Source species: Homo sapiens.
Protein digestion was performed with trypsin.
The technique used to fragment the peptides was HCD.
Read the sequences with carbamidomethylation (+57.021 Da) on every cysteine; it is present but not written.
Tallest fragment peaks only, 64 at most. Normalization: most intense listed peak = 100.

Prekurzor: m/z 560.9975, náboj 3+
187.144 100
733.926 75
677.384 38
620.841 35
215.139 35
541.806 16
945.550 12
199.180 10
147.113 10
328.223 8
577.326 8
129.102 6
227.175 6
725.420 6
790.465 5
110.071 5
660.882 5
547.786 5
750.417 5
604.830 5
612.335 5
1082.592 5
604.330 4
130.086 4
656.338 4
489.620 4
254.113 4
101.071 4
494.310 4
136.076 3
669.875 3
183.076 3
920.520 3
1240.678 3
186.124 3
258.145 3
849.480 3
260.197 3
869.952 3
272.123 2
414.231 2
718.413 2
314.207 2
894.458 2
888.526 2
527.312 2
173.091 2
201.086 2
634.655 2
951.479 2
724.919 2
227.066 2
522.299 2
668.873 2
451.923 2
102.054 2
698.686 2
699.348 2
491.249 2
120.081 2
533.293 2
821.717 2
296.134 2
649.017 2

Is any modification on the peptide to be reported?
No, none.

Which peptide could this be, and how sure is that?
TILISAHGNSSRALLK (99%)

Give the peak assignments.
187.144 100 [y3++]
733.926 75 [y14++]
677.384 38 [y13++]
620.841 35 [y12++]
215.139 35 [b2]
541.806 16 [y10++]
945.550 12 [y9]
199.180 10 [int(IL-CO)]
147.113 10 [y1]
328.223 8 [b3]
577.326 8 [y11++]
129.102 6 [y1-H2O]
227.175 6 [int(IL)]
725.420 6 [n/a]
790.465 5 [y15++]
110.071 5 [immonium H]
660.882 5 [n/a]
547.786 5 [n/a]
750.417 5 [n/a]
604.830 5 [n/a]
612.335 5 [n/a]
1082.592 5 [n/a]
604.330 4 [n/a]
130.086 4 [y1-NH3]
656.338 4 [n/a]
489.620 4 [y14+++]
254.113 4 [n/a]
101.071 4 [n/a]
494.310 4 [n/a]
136.076 3 [n/a]
669.875 3 [n/a]
183.076 3 [n/a]
920.520 3 [n/a]
1240.678 3 [y12]
186.124 3 [n/a]
258.145 3 [n/a]
849.480 3 [n/a]
260.197 3 [y2]
869.952 3 [n/a]
272.123 2 [n/a]
414.231 2 [n/a]
718.413 2 [n/a]
314.207 2 [int(LIS)]
894.458 2 [n/a]
888.526 2 [y8]
527.312 2 [y15+++]
173.091 2 [n/a]
201.086 2 [n/a]
634.655 2 [n/a]
951.479 2 [n/a]
724.919 2 [y14-H2O++]
227.066 2 [n/a]
522.299 2 [n/a]
668.873 2 [y13-NH3++]
451.923 2 [y13+++]
102.054 2 [n/a]
698.686 2 [n/a]
699.348 2 [n/a]
491.249 2 [n/a]
120.081 2 [n/a]
533.293 2 [y10-NH3++]
821.717 2 [n/a]
296.134 2 [int(SAH)]
649.017 2 [n/a]